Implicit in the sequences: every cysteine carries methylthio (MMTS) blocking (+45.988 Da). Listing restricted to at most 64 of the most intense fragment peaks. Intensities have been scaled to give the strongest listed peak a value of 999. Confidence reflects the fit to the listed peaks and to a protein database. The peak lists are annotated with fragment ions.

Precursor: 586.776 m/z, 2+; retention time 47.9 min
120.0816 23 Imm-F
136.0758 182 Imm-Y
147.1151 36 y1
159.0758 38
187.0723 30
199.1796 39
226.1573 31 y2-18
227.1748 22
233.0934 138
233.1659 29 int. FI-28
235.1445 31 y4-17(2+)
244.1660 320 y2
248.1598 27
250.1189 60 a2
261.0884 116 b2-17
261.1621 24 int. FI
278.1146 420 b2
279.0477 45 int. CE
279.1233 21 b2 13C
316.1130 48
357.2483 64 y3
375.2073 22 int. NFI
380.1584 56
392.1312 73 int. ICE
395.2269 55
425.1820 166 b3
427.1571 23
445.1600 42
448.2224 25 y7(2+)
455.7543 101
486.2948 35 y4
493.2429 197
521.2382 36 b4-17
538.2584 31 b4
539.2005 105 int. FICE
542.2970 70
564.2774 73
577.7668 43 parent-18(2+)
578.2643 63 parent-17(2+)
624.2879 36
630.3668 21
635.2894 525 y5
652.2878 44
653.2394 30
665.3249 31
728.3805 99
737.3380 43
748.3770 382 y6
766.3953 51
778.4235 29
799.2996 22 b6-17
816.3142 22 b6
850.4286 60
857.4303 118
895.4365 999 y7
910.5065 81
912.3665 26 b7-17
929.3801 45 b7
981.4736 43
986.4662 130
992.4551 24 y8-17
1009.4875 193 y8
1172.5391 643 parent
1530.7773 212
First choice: YNFICEIPK (confident)
Modified residues: only the fixed ones; Molecular formula: C54H81N11O14S2; Calculated mass: 1171.5406 Da; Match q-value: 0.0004; Order not fixed by the main ion series: none

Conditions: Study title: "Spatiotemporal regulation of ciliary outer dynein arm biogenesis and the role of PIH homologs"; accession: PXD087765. Species: Trypanosoma brucei. The sample: genotype: PIH1D1 RNAi knockdown. Proteins were digested with trypsin. Measured on TripleTOF 5600.